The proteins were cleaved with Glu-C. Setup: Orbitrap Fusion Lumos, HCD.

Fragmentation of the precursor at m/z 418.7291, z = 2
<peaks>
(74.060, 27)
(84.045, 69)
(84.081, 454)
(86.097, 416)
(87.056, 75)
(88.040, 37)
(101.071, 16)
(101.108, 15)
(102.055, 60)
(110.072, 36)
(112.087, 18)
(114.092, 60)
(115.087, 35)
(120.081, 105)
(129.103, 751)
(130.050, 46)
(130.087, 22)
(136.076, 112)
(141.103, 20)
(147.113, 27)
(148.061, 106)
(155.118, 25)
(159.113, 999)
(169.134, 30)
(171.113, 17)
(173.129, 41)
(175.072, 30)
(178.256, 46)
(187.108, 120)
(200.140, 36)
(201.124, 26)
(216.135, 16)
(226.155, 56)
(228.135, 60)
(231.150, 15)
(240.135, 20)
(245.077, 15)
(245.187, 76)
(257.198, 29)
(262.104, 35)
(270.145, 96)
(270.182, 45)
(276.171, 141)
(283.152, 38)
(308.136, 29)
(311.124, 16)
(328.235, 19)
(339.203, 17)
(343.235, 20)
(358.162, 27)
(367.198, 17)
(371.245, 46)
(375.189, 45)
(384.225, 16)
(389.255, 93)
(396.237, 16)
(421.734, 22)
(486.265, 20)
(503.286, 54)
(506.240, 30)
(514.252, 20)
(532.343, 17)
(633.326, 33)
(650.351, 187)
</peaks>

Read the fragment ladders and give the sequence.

The precursor at m/z 418.7291 with charge 2+ has a neutral mass of 835.444 Da.

We read the y series from the C-terminus, starting from water plus a proton (19.018):
y1 148.061: +129.043 = E
y2 262.104: +114.043 = N
y3 375.189: +113.085 = L/I
y4 503.286: +128.097 = K
y5 650.351: +147.065 = F
Gap from the last y ion to MH+: 186.10 = a gap that could be S + V

These singly charged ions give only part of the sequence: [186.10]FKLNE. Any L could be I.

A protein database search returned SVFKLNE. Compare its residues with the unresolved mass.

SV weighs 186.100, for the gap of 186.10.
Its calculated mass is 835.444 Da, and the precursor gives 835.444.

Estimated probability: 0.99
Fragment annotation:
* 148.061 = y1
* 262.104 = y2
* 375.189 = y3
* 503.286 = y4
* 650.351 = y5
* 187.108 = b2
* 130.050 = y1-H2O
* 245.077 = y2-NH3
* 358.162 = y3-NH3
* 633.326 = y5-NH3
* 159.113 = a2
* 200.140 = internal LN-CO
* 228.135 = internal LN
* 276.171 = internal FK
* 389.255 = internal FKL
* 84.045 = imm(E-H2O)
* 84.081 = imm(K-NH3)
* 86.097 = imm(L/I)
* 87.056 = imm(N)
* 101.108 = imm(K)
* 102.055 = imm(E)
* 120.081 = imm(F)